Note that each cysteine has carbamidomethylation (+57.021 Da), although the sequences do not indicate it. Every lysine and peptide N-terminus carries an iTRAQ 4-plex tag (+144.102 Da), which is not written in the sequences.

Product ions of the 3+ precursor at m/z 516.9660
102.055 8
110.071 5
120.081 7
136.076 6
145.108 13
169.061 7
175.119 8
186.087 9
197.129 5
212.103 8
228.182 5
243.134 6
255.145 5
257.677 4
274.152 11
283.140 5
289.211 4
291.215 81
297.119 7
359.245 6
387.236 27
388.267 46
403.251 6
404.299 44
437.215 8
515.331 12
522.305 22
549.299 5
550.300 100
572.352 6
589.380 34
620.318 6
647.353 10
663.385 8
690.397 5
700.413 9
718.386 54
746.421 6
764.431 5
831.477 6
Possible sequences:
* ELYPALEGQLK, probability 99%
PTMs: only the fixed ones
Chemical formula: C66[13C]6H117N15[15N]2O20
Monoisotopic mass: 1547.8803 Da
Mass error: -2.6 ppm
Explained intensity: 75%
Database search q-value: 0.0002
Organism: Mus musculus
Neutral mass: 1547.876 Da
Peak assignments:
550.300  b3
291.215  y1
718.386  b5
404.299  y2
589.380  y4
387.236  b2
522.305  a3
145.108  intact tag
515.331  y3-17
274.152  b1
647.353  b4
186.087  int GQ
700.413  y5-18
102.055  immonium E
831.477  b6
136.076  immonium Y
243.134  int LE
572.352  y4-17
359.245  a2
690.397  a5

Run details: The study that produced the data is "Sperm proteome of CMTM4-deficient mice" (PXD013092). Species sampled: Mus musculus. Sample details: material: sperm; itraq mix: Cmtm4 knockout and wild type. Proteolysis was carried out with trypsin. The instrument was Q Exactive.